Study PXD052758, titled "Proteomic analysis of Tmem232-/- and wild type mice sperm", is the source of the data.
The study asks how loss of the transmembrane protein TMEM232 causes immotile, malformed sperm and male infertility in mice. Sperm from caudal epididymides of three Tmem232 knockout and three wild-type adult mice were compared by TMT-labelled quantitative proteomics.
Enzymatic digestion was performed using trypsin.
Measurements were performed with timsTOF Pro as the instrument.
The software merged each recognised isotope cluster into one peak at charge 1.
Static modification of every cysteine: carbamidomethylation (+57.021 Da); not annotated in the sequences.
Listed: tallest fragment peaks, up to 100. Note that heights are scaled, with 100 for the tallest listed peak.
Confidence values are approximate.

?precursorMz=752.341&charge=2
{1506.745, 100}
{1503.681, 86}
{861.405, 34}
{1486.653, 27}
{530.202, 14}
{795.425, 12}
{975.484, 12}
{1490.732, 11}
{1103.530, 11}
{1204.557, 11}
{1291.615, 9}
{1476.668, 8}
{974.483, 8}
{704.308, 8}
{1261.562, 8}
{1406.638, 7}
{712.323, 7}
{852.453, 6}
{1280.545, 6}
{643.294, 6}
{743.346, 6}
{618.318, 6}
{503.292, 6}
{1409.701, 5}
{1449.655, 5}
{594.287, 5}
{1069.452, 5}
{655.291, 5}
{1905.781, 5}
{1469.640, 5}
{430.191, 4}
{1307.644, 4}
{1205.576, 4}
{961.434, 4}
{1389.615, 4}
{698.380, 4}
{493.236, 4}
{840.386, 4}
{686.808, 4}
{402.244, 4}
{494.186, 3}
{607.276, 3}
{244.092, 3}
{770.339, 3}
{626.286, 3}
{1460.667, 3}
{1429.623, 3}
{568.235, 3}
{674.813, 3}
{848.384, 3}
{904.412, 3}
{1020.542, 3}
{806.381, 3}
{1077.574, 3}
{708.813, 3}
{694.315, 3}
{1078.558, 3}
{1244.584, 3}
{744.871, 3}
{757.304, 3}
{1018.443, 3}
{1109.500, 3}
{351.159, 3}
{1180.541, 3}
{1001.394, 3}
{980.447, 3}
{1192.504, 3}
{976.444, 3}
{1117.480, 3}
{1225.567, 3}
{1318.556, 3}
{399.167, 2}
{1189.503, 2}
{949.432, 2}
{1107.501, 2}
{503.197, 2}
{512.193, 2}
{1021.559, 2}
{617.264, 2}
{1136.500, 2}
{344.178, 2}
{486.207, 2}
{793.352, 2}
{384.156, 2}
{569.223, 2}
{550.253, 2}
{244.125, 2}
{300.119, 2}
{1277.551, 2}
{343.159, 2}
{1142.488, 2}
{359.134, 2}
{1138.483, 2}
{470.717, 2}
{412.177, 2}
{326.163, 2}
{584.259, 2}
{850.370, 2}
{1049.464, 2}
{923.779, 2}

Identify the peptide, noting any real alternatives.
- PDSTEIDQDTINR, 0.90

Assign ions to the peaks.
300.119 b3, 344.178 int TEI, 402.244 y3, 503.292 y4, 512.193 b5-H2O, 530.202 b5, 594.287 y10-NH3++, 618.318 y5, 643.294 b6, 743.346 precursor-H2O++, 861.405 y7, 974.483 y8, 1001.394 b9, 1103.530 y9, 1204.557 y10, 1291.615 y11, 1389.615 y12-NH3, 1406.638 y12, 1503.681 precursor

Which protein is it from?
Collagen alpha-2(VI) chain (Col6a2, Q02788), residues 236 to 248.

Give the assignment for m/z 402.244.
Identity of m/z 402.244: y3 - the last 3 residues (INR), charge 1+.

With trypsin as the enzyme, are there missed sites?
No missed cleavages.

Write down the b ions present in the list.
b3, b5, b6 and b9.